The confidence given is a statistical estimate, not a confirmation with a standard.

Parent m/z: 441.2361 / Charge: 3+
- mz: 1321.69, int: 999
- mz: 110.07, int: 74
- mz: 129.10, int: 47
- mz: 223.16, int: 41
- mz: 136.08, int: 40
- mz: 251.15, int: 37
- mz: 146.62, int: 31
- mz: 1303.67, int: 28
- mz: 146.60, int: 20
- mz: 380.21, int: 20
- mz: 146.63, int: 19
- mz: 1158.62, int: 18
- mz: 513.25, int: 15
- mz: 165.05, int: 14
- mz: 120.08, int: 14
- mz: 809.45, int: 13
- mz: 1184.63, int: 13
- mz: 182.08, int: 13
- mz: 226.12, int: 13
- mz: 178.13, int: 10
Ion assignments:
y1 182.08
y6 809.45
y9 1184.63
b2 251.15
b4 513.25
b3-18 380.21
a2 223.16
precursor 1321.69
H immonium 110.07
F immonium 120.08
Y immonium 136.08
Peptide call: HLFDKDKKQY
Reliability: 90%
PTMs: none
Molecular formula: C61H92N16O17
Theoretical neutral mass: 1320.6826 Da
Mass error: +2.9 ppm
Matched intensity: 86%
Backbone bonds with an ion: 4 of 9
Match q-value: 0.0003
Species: Homo sapiens

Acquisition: Organism: Homo sapiens. No protease step here; the peptides were measured undigested. Acquisition was done on Orbitrap Fusion.